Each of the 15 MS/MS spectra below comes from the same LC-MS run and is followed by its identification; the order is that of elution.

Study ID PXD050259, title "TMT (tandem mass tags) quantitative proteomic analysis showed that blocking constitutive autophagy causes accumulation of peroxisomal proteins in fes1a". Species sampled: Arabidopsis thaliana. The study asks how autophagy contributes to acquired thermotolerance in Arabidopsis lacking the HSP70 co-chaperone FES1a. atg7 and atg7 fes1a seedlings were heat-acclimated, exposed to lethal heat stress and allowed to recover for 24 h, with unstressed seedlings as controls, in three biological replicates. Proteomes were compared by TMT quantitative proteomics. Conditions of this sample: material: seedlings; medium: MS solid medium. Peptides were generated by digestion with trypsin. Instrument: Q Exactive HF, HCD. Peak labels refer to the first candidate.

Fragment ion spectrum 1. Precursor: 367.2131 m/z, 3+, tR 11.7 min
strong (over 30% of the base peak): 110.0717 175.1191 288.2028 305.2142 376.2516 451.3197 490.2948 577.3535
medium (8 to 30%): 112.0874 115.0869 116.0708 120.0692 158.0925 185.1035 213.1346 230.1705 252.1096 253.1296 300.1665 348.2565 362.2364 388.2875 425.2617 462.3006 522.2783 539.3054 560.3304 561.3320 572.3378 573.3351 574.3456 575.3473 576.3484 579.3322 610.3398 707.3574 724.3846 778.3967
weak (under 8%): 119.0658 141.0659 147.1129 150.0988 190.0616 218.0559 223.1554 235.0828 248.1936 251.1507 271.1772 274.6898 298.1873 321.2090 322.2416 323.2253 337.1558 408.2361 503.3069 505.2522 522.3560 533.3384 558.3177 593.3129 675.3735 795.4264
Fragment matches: 175.12 = y1 | 288.20 = y2 | 425.26 = y3 | 213.13 = y3(2+) | 539.31 = y4 | 610.34 = y5 | 724.38 = y6 | 376.25 = b1 | 490.29 = b2 | 561.33 = b3 | 675.37 = b4 | 158.09 = y1-17 | 271.18 = y2-17 | 408.24 = y3-17 | 522.28 = y4-17 | 593.31 = y5-17 | 707.36 = y6-17 | 348.26 = a1 | 462.30 = a2 | 533.34 = a3 | 223.16 = internal-HI-28 | 251.15 = internal-HI | 252.11 = internal-NH | 110.07 = imm H | 112.09 = imm R-17 | 305.21 = intact tag
Leading candidate: [+304.2071]-ANANHIR
Match probability: 99%
Runners-up: none
Calculated monoisotopic mass: 1098.6219 Da
Intensity explained: 60%
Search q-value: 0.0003

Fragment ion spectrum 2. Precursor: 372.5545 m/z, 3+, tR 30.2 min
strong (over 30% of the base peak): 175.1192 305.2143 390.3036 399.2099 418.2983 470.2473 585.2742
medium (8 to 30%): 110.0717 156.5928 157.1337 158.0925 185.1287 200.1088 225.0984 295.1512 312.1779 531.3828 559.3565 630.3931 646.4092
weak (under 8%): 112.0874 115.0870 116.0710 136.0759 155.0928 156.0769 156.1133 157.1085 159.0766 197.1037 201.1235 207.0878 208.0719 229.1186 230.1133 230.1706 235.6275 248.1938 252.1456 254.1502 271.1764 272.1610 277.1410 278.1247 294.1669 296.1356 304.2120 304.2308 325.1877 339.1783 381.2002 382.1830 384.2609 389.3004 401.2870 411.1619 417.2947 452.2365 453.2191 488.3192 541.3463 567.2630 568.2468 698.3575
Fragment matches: 175.12 = y1 | 312.18 = y2 | 156.59 = y2(2+) | 399.21 = y3 | 200.11 = y3(2+) | 470.25 = y4 | 235.63 = y4(2+) | 585.27 = y5 | 698.36 = y6 | 418.30 = b1 | 531.38 = b2 | 646.41 = b3 | 157.11 = y1-18 | 158.09 = y1-17 | 294.17 = y2-18 | 295.15 = y2-17 | 381.20 = y3-18 | 382.18 = y3-17 | 452.24 = y4-18 | 453.22 = y4-17 | 567.26 = y5-18 | 568.25 = y5-17 | 390.30 = a1 | 159.08 = internal-AS | 197.10 = internal-SH-28 | 201.12 = internal-LD-28 | 207.09 = internal-SH-18 | 225.10 = internal-SH | 229.12 = internal-LD | 278.12 = internal-ASH-18 | 296.14 = internal-ASH | 411.16 = internal-DASH | 110.07 = imm H | 112.09 = imm R-17 | 305.21 = intact tag
Leading candidate: [+304.2071]-LLDASHR
Match probability: 99%
Runners-up: none
Calculated monoisotopic mass: 1114.6419 Da
Intensity explained: 76%
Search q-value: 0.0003

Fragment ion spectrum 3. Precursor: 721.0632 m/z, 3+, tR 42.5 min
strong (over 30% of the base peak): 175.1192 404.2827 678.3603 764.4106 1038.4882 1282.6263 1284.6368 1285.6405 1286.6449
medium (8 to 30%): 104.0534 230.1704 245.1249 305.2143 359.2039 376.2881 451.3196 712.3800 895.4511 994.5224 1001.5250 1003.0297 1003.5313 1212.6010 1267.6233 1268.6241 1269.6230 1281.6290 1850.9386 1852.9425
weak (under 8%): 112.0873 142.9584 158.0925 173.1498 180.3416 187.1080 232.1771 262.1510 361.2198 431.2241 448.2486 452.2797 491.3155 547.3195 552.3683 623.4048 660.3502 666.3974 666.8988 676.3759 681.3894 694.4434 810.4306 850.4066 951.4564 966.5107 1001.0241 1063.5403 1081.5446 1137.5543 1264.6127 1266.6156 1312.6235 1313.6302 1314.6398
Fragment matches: 451.32 = y1 | 552.37 = y2 | 623.40 = y3 | 694.44 = y4 | 676.38 = y10(2+) | 452.28 = b1 | 681.39 = b3 | 810.43 = b4 | 112.09 = imm R-17 | 305.21 = intact tag
Leading candidate: [+304.2071]-FTQETREEAAAATK[+304.2071]
Match probability: 90%
Runners-up: none
Calculated monoisotopic mass: 2160.1672 Da
Intensity explained: 7%
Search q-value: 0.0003
Likely also present: [+304.2071]-VSTGDMVSVSR [z=2] - 175.12 = y1 | 262.15 = y2 | 361.22 = y3 | 448.25 = y4 | 491.32 = b2 | 547.32 = y5 | 678.36 = y6 | 764.41 = b5 | 850.41 = y8 | 895.45 = b6 | 951.46 = y9 | 994.52 = b7 | 1038.49 = y10 | 1081.54 = b8

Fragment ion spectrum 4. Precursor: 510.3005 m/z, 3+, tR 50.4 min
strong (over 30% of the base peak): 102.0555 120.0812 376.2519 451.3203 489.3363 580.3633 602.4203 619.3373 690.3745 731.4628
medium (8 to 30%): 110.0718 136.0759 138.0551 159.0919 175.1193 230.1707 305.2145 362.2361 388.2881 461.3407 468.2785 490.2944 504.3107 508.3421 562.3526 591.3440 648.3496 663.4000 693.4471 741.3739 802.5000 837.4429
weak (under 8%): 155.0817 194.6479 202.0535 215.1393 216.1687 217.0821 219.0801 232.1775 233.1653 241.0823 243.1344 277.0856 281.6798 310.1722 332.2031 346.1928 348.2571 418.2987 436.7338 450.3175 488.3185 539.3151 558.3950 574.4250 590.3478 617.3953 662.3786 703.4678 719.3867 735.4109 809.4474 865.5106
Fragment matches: 451.32 = y1 | 580.36 = y2 | 376.25 = b1 | 489.34 = b2 | 602.42 = b3 | 731.46 = b4 | 802.50 = b5 | 562.35 = y2-18 | 281.68 = y2-18(2+) | 663.40 = y3-64 | 348.26 = a1 | 461.34 = a2 | 574.43 = a3 | 703.47 = a4 | 215.14 = internal-IE-28 | 219.08 = internal-AM[+15.9949] | 243.13 = internal-IE | 277.09 = internal-M[+15.9949]E | 102.06 = imm E | 305.21 = intact tag
Leading candidate: [+304.2071]-ALIEAM[+15.9949]EK[+304.2071]
Match probability: 99%
Runners-up: none
Calculated monoisotopic mass: 1527.8828 Da
Intensity explained: 51%
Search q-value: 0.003

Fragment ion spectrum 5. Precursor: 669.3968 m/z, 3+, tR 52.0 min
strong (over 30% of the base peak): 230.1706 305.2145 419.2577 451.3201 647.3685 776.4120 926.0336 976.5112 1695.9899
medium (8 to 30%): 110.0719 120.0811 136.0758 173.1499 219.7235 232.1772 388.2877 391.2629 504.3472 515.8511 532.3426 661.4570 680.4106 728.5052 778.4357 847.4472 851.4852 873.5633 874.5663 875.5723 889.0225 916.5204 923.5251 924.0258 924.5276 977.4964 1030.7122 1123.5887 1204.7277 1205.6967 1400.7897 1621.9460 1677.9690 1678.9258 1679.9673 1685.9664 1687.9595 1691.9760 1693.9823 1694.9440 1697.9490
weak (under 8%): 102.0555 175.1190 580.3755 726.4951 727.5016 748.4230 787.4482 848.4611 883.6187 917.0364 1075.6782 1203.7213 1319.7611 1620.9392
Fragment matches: 451.32 = y1 | 883.62 = y2 | 515.85 = y3(2+) | 580.38 = y4(2+) | 680.41 = y6(2+) | 419.26 = b1 | 532.34 = b2 | 647.37 = b3 | 776.41 = b4 | 847.45 = b5 | 778.44 = b8(2+) | 391.26 = a1 | 504.35 = a2 | 102.06 = imm E | 120.08 = imm F | 305.21 = intact tag
Leading candidate: [+304.2071]-NLDEAEFK[+304.2071]K[+304.2071]
Match probability: 99%
Runners-up: none
Calculated monoisotopic mass: 2005.1666 Da
Intensity explained: 34%
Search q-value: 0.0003
Organism: Arabidopsis thaliana

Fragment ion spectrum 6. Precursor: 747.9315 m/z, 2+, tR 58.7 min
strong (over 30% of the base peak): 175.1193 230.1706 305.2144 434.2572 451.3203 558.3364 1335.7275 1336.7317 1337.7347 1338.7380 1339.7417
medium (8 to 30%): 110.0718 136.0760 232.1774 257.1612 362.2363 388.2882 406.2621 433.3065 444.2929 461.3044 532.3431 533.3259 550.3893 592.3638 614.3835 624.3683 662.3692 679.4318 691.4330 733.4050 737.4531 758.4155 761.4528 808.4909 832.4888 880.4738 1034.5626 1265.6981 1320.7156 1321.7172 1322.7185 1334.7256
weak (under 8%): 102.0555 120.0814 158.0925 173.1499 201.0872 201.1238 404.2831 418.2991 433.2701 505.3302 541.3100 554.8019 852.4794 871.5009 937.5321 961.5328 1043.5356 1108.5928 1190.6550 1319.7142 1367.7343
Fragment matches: 175.12 = y1 | 444.29 = y4 | 558.34 = y5 | 758.42 = y7 | 871.50 = y8 | 1034.56 = y9 | 362.24 = b1 | 461.30 = b2 | 624.37 = b3 | 737.45 = b4 | 808.49 = b5 | 937.53 = b6 | 1108.59 = b8 | 158.09 = y1-17 | 257.16 = y2-17 | 541.31 = y5-17 | 433.31 = a2 | 102.06 = imm E | 136.08 = imm Y | 305.21 = intact tag
Leading candidate: [+304.2071]-GVYIAENGLVR
Match probability: 99%
Runners-up: none
Calculated monoisotopic mass: 1493.8527 Da
Intensity explained: 26%
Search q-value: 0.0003

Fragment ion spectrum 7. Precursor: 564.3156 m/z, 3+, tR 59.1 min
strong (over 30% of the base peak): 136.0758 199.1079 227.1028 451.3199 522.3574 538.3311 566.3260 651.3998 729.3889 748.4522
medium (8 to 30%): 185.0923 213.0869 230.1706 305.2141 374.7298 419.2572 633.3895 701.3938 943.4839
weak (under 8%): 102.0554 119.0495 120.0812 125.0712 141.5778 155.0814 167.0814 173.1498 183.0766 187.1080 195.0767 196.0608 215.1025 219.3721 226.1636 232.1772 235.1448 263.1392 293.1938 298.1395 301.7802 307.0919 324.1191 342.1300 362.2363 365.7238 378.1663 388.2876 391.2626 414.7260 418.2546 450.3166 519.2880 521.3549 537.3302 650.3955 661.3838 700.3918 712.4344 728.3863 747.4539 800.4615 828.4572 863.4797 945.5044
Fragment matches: 451.32 = y1 | 226.16 = y1(2+) | 522.36 = y2 | 651.40 = y3 | 748.45 = y4 | 374.73 = y4(2+) | 863.48 = y5 | 362.24 = b1 | 419.26 = b2 | 566.33 = b3 | 729.39 = b4 | 828.46 = b5 | 943.48 = b6 | 633.39 = y3-18 | 365.72 = y4-18(2+) | 391.26 = a2 | 538.33 = a3 | 701.39 = a4 | 800.46 = a5 | 185.09 = internal-DP-28 | 187.11 = internal-VD-28 | 199.11 = internal-PE-28 | 213.09 = internal-DP | 215.10 = internal-VD | 227.10 = internal-PE | 235.14 = internal-YV-28 | 263.14 = internal-YV | 298.14 = internal-PEA | 324.12 = internal-DPE-18 | 342.13 = internal-DPE | 378.17 = internal-YVD | 102.06 = imm E | 120.08 = imm F | 136.08 = imm Y | 305.21 = intact tag
Leading candidate: [+304.2071]-GGFYVDPEAK[+304.2071]
Match probability: 99%
Runners-up: none
Calculated monoisotopic mass: 1689.9223 Da
Intensity explained: 91%
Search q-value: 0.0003

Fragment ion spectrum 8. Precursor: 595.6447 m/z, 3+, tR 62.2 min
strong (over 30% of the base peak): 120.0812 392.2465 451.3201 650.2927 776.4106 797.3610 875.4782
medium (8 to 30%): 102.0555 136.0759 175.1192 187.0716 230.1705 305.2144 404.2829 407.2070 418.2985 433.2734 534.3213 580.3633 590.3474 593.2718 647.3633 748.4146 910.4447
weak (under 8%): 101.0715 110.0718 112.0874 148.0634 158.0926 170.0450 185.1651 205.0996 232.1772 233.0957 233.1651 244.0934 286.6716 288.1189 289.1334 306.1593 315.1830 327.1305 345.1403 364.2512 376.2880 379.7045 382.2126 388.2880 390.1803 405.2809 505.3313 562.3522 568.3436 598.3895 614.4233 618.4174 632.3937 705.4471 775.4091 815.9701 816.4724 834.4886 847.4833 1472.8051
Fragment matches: 175.12 = y1 | 306.16 = y2 | 407.21 = y3 | 593.27 = y5 | 650.29 = y6 | 797.36 = y7 | 910.44 = y8 | 392.25 = b1 | 590.35 = b3 | 647.36 = b4 | 776.41 = b5 | 875.48 = b6 | 158.09 = y1-17 | 289.13 = y2-17 | 390.18 = y3-17 | 364.25 = a1 | 562.35 = a3 | 748.41 = a5 | 847.48 = a6 | 187.07 = internal-GE | 205.10 = internal-TM-28 | 233.10 = internal-TM | 244.09 = internal-GGE | 288.12 = internal-TGE | 345.14 = internal-GGET | 102.06 = imm E | 112.09 = imm R-17 | 120.08 = imm F | 305.21 = intact tag
Leading candidate: [+304.2071]-SPTGEVIFGGETMR
Match probability: 99%
Runners-up: none
Calculated monoisotopic mass: 1783.9099 Da
Intensity explained: 71%
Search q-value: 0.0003
Organism: Arabidopsis thaliana

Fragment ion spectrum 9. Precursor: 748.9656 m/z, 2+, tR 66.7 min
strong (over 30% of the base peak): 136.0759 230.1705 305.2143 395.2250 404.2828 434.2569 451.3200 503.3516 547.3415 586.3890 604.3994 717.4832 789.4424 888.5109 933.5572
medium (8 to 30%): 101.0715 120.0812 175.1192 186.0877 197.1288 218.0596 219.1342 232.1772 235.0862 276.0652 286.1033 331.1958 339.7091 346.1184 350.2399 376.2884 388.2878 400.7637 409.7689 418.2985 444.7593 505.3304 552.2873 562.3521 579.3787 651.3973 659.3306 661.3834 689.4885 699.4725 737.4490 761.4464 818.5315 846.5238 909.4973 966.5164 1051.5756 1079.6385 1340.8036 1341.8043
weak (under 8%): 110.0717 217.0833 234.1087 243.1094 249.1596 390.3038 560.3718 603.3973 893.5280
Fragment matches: 451.32 = y1 | 651.40 = y3 | 893.53 = y5 | 418.30 = b1 | 505.33 = b2 | 604.40 = b3 | 717.48 = b4 | 846.52 = b5 | 562.35 = y2-18 | 586.39 = b3-18 | 699.47 = b4-18 | 390.30 = a1 | 689.49 = a4 | 818.53 = a5 | 305.21 = intact tag
Leading candidate: [+304.2071]-LSVLEAEK[+304.2071]
Match probability: 99%
Runners-up: none
Calculated monoisotopic mass: 1495.9107 Da
Intensity explained: 31%
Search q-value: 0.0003
Likely also present: [+304.2071]-EINQVYIIGGDGTQK[+304.2071] [z=3] - 547.34 = b2 | 579.38 = y2 | 661.38 = b3 | 737.45 = y4 | 789.44 = b4 | 888.51 = b5 | 909.50 = y6 | 966.52 = y7 | 1051.58 = b6

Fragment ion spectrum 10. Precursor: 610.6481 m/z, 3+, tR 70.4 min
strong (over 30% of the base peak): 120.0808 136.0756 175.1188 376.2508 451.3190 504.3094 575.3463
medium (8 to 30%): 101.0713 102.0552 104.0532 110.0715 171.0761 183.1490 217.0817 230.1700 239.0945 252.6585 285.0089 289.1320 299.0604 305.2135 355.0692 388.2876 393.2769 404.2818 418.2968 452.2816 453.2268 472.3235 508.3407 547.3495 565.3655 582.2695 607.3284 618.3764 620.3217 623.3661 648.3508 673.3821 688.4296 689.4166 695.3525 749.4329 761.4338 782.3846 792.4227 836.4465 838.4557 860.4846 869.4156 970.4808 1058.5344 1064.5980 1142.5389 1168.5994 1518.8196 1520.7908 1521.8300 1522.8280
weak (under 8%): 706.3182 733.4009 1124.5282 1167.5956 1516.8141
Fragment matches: 175.12 = y1 | 453.23 = y3 | 582.27 = y4 | 695.35 = y5 | 782.38 = y6 | 869.42 = y7 | 376.25 = b1 | 504.31 = b2 | 575.35 = b3 | 688.43 = b4 | 860.48 = b6 | 289.13 = y2-17 | 547.35 = a3 | 217.08 = internal-DT | 101.07 = imm Q | 102.06 = imm E | 104.05 = imm M | 120.08 = imm F | 305.21 = intact tag
Leading candidate: [+304.2071]-AQALGDTSSLEFMR
Match probability: 90%
Runners-up: none
Calculated monoisotopic mass: 1828.9314 Da
Intensity explained: 45%
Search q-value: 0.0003

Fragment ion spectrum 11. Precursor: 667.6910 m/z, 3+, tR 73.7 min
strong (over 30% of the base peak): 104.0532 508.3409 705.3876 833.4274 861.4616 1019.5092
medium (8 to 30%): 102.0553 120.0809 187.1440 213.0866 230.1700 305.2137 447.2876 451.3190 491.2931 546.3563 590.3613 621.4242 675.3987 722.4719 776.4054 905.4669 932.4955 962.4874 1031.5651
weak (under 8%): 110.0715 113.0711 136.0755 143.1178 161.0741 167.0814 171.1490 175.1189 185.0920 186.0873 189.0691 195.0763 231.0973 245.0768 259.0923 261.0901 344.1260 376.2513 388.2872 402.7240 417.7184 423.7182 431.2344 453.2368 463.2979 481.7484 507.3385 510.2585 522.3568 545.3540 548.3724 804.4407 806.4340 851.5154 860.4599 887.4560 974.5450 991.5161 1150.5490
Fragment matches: 451.32 = y1 | 508.34 = y2 | 621.42 = y3 | 722.47 = y4 | 851.52 = y5 | 491.29 = b1 | 590.36 = b2 | 705.39 = b3 | 905.47 = b5 | 962.49 = b6 | 1019.51 = b7 | 1150.55 = b8 | 887.46 = b5-18 | 463.30 = a1 | 991.52 = a7 | 161.07 = internal-GM-28 | 186.09 = internal-AGG | 189.07 = internal-GM | 213.09 = internal-ET-18 | 231.10 = internal-ET | 245.08 = internal-DE | 261.09 = internal-ME | 102.06 = imm E | 104.05 = imm M | 305.21 = intact tag
Leading candidate: [+304.2071]-WVDEAGGMETLGK[+304.2071]
Match probability: 99%
Runners-up: none
Calculated monoisotopic mass: 2000.0534 Da
Intensity explained: 59%
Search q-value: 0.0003

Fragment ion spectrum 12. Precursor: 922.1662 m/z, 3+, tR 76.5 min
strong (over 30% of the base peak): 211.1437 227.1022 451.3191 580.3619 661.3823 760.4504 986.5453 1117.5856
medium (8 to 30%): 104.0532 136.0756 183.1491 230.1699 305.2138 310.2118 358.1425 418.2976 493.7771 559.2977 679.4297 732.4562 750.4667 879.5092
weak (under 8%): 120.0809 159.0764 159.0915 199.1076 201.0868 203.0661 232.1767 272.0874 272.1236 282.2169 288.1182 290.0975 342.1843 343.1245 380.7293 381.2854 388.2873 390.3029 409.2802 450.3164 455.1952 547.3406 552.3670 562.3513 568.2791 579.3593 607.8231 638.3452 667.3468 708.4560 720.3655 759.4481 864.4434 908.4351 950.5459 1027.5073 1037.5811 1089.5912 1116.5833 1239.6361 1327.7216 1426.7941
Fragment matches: 451.32 = y1 | 580.36 = y2 | 679.43 = y3 | 750.47 = y4 | 879.51 = y5 | 950.55 = y6 | 1037.58 = y7 | 1239.64 = y9 | 418.30 = b1 | 547.34 = b2 | 661.38 = b3 | 760.45 = b4 | 986.55 = b6 | 1117.59 = b7 | 1327.72 = b9 | 1426.79 = b10 | 562.35 = y2-18 | 732.46 = y4-18 | 390.30 = a1 | 1089.59 = a7 | 159.08 = internal-SA | 183.15 = internal-PL-28 | 199.11 = internal-PE-28 | 201.09 = internal-AE | 203.07 = internal-SD | 211.14 = internal-PL | 227.10 = internal-PE | 272.09 = internal-SDS-18 | 272.12 = internal-AEA | 288.12 = internal-SAE | 290.10 = internal-SDS | 310.21 = internal-PLV | 342.18 = internal-MPL | 358.14 = internal-PEM | 409.28 = internal-PLVV | 455.20 = internal-PEMP | 568.28 = internal-PEMPL | 667.35 = internal-PEMPLV | 104.05 = imm M | 305.21 = intact tag
Leading candidate: [+304.2071]-IENVPEMPLVVSDSAEAVEK[+304.2071]
Match probability: 99%
Runners-up: none
Calculated monoisotopic mass: 2763.4861 Da
Intensity explained: 83%
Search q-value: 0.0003

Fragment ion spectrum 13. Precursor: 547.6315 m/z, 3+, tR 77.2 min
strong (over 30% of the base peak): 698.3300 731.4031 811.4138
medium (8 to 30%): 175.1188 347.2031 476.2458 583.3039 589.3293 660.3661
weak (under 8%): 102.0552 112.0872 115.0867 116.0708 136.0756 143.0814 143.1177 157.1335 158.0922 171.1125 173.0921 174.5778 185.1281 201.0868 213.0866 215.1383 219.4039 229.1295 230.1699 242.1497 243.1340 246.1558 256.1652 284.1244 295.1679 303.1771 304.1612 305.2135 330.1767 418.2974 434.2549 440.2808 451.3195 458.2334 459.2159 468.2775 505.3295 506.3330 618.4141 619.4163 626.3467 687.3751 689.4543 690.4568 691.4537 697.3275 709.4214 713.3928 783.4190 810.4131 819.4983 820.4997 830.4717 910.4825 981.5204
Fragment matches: 175.12 = y1 | 246.16 = y2 | 347.20 = y3 | 476.25 = y4 | 589.33 = y5 | 295.17 = y5(2+) | 660.37 = y6 | 731.40 = y7 | 830.47 = y8 | 468.28 = b1 | 583.30 = b2 | 698.33 = b3 | 811.41 = b4 | 910.48 = b5 | 981.52 = b6 | 158.09 = y1-17 | 229.13 = y2-17 | 330.18 = y3-17 | 458.23 = y4-18 | 459.22 = y4-17 | 713.39 = y7-18 | 440.28 = a1 | 783.42 = a4 | 115.09 = internal-AA-28 | 143.08 = internal-AA | 143.12 = internal-VA-28 | 157.13 = internal-AI-28 | 171.11 = internal-VA | 173.09 = internal-TA | 185.13 = internal-AI | 215.14 = internal-IE-28 | 242.15 = internal-VAA | 243.13 = internal-IE | 256.17 = internal-AAI | 102.06 = imm E | 112.09 = imm R-17 | 136.08 = imm Y | 305.21 = intact tag
Leading candidate: [+304.2071]-YDDLVAAIETAR
Match probability: 99%
Runners-up: none
Calculated monoisotopic mass: 1639.8742 Da
Intensity explained: 87%
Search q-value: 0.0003

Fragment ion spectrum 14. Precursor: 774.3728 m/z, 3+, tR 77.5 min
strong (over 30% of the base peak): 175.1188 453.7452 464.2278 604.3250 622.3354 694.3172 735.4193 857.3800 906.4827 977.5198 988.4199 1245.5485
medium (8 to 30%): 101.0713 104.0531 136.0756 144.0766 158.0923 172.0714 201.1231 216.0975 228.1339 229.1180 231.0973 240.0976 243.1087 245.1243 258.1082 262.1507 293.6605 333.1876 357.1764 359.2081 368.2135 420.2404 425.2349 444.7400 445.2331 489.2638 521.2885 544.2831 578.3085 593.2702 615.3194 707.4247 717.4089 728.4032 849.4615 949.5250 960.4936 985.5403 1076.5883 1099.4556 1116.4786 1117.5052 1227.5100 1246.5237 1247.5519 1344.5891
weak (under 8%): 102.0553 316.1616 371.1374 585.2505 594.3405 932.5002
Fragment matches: 175.12 = y1 | 262.15 = y2 | 333.19 = y3 | 464.23 = y4 | 593.27 = y5 | 694.32 = y6 | 857.38 = y7 | 988.42 = y8 | 1116.48 = y9 | 1344.59 = y11 | 420.24 = b1 | 521.29 = b2 | 622.34 = b3 | 735.42 = b4 | 849.46 = b5 | 906.48 = b6 | 977.52 = b7 | 1076.59 = b8 | 158.09 = y1-17 | 245.12 = y2-17 | 316.16 = y3-17 | 1099.46 = y9-17 | 1227.51 = y10-18 | 604.33 = b3-18 | 717.41 = b4-18 | 960.49 = b7-17 | 594.34 = a3 | 707.42 = a4 | 949.53 = a7 | 144.08 = internal-NG-28 | 172.07 = internal-NG | 201.12 = internal-VE-28 | 228.13 = internal-LN | 229.12 = internal-VE | 231.10 = internal-TE | 240.10 = internal-EQ-18 | 243.11 = internal-NGA | 258.11 = internal-EQ | 357.18 = internal-VEQ | 101.07 = imm Q | 102.06 = imm E | 104.05 = imm M | 136.08 = imm Y
Leading candidate: [+304.2071]-DTTLNGAVEQMYTEMASR
Match probability: 99%
Runners-up: none
Calculated monoisotopic mass: 2320.1000 Da
Intensity explained: 73%
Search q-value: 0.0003

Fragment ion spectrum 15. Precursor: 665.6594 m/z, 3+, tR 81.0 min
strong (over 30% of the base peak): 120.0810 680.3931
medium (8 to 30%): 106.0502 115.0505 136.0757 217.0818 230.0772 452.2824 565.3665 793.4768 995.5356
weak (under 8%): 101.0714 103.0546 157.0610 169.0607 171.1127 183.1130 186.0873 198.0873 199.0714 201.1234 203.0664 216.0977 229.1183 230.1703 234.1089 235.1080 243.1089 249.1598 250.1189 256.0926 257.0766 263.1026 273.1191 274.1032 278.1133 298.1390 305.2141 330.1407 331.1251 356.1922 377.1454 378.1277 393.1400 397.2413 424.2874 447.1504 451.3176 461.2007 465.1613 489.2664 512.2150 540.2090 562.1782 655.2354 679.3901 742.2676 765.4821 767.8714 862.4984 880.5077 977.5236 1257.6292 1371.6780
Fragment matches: 106.05 = y1 | 234.11 = y2 | 452.28 = b1 | 565.37 = b2 | 680.39 = b3 | 793.48 = b4 | 880.51 = b5 | 995.54 = b6 | 1257.63 = b8 | 1371.68 = b9 | 216.10 = y2-18 | 217.08 = y2-17 | 273.12 = y3-18 | 274.10 = y3-17 | 330.14 = y4-18 | 331.13 = y4-17 | 862.50 = b5-18 | 977.52 = b6-18 | 424.29 = a1 | 765.48 = a4 | 115.05 = internal-GG | 171.11 = internal-IG | 183.11 = internal-IS-18 | 186.09 = internal-GQ | 201.12 = internal-IS | 203.07 = internal-SD | 229.12 = internal-LD | 230.08 = internal-DN | 235.11 = internal-DF-28 | 243.11 = internal-GGQ | 250.12 = internal-NY-28 | 263.10 = internal-DF | 278.11 = internal-NY | 356.19 = internal-IGGQ | 377.15 = internal-FDN | 378.13 = internal-DFD | 393.14 = internal-DNY | 465.16 = internal-SDFD | 540.21 = internal-FDNY | 101.07 = imm Q | 120.08 = imm F | 136.08 = imm Y | 305.21 = intact tag
Leading candidate: [+304.2071]-FLDISDFDNYIGGQS
Match probability: 99%
Runners-up: none
Calculated monoisotopic mass: 1993.9594 Da
Intensity explained: 88%
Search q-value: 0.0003